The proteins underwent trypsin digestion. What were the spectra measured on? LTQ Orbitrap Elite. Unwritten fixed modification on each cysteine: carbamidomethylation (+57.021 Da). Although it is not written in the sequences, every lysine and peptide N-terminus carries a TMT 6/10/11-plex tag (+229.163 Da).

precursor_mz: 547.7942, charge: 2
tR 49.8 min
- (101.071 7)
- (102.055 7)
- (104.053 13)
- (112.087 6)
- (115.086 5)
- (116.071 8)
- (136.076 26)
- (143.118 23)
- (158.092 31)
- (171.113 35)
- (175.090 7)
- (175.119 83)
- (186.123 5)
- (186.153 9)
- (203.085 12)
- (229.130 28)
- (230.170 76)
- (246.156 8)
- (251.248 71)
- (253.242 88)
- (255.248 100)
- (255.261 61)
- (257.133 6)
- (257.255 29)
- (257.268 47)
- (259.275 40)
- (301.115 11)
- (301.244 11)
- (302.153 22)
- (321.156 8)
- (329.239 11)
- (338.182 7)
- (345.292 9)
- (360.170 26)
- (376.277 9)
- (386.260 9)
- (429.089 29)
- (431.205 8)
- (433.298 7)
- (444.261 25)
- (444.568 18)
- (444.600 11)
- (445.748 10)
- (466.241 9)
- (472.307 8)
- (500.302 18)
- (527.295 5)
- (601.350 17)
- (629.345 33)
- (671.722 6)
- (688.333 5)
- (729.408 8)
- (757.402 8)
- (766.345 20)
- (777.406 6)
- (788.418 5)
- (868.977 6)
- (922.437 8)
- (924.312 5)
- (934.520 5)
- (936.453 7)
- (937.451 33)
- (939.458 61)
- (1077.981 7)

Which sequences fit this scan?
1) VGNEQYR, 0.99

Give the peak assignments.
* 101.071 = Imm-Q
* 102.055 = Imm-E
* 112.087 = Imm-R-NH3
* 136.076 = Imm-Y
* 158.092 = y1-NH3+
* 175.119 = y1+
* 230.170 = tag ion
* 301.115 = internal GNE
* 301.244 = a1+
* 321.156 = y2-NH3+
* 329.239 = b1+
* 338.182 = y2+
* 386.260 = b2+
* 466.241 = y3+
* 472.307 = a3+
* 500.302 = b3+
* 601.350 = a4+
* 629.345 = b4+
* 729.408 = a5+
* 757.402 = b5+
* 766.345 = y6+